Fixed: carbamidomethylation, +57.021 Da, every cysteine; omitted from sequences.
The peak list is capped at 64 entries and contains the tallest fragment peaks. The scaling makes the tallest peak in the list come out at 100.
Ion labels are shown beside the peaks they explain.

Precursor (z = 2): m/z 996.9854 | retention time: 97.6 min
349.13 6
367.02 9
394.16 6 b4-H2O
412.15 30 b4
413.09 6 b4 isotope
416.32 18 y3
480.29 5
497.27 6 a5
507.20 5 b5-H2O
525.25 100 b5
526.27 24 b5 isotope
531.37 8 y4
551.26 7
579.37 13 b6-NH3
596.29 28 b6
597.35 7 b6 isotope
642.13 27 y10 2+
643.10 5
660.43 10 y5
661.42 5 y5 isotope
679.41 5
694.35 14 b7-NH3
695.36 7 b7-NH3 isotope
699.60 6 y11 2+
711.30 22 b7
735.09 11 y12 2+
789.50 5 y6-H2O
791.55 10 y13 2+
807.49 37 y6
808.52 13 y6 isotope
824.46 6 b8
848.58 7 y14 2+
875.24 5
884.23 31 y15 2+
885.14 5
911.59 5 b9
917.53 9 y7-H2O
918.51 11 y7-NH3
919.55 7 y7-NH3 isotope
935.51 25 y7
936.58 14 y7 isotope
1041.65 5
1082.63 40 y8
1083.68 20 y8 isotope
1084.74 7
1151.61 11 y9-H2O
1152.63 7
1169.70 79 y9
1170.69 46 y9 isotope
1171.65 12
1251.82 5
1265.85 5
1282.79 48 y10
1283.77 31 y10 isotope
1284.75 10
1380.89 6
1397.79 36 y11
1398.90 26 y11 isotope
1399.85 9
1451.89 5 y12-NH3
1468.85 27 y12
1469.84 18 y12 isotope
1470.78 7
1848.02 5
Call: (pyro)-QDANLADLSFQFEDLRK, probability 99%
PTMs: cyclisation to pyroglutamate on the N-terminus | Monoisotopic mass: 1991.9589 Da | Precursor error: -1.3 ppm | Matched intensity: 88% | Residues whose order the peaks leave open: Q1-D2, L15-K17

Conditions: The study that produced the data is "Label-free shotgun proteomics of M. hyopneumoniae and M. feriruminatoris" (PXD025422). Species listed for the study: Mesomycoplasma hyopneumoniae 232 and Mycoplasma feriruminatoris. Sample conditions: strain: 232; material: cells; medium: Hayflick medium without glucose with 0.5% sodium pyruvate; time: 48 h growth. Proteolysis: trypsin. How were the spectra acquired? On LTQ Orbitrap Velos, using CID. Fragment m/z values are accurate only to about 0.5.